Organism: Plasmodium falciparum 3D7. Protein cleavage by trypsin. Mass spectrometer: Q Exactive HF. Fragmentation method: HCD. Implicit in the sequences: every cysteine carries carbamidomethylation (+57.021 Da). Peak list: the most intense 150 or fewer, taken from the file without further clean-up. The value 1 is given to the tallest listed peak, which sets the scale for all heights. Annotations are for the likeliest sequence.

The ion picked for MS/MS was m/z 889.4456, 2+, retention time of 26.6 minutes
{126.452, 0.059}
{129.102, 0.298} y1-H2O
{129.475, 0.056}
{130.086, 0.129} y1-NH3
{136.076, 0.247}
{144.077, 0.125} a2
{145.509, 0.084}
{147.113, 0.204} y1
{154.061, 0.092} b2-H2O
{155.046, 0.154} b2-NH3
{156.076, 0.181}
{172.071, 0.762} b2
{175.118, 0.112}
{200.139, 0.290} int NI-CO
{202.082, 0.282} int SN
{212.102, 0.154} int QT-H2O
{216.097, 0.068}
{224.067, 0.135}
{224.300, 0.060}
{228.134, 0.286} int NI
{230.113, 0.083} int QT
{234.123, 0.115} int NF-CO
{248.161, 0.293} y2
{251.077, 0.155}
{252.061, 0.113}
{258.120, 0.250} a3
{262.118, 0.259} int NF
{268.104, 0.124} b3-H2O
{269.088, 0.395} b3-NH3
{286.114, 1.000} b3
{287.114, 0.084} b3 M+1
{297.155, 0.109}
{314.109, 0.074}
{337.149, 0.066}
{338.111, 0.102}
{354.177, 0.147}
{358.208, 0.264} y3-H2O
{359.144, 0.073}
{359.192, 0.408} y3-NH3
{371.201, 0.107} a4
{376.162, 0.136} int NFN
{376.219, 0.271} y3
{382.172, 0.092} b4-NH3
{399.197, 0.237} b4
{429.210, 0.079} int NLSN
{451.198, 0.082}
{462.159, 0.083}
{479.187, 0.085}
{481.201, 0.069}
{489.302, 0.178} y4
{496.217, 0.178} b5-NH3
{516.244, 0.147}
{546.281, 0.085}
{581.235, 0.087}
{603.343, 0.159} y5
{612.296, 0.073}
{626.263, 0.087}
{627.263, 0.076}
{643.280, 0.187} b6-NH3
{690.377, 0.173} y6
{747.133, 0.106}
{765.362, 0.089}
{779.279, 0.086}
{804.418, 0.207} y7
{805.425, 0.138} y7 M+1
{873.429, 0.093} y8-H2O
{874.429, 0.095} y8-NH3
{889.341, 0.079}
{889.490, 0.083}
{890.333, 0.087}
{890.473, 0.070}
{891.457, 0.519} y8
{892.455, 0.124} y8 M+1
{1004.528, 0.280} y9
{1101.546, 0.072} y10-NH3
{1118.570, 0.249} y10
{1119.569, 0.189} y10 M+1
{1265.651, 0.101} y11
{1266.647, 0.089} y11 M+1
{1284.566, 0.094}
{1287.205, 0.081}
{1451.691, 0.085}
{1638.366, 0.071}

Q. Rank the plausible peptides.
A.
- NGNINFNLSNSNIQTK, probability 0.99

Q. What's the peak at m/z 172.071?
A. m/z 172.071, ion b2, the first 2 residues (NG), charge 1+.

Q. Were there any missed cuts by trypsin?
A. Missed cleavages: none.

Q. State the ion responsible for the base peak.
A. m/z 286.114 is assigned as b3, that is, the first 3 residues (NGN), charge 1+.

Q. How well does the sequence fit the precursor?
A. The m/z calculates to 889.4450, so the error is +0.7 ppm.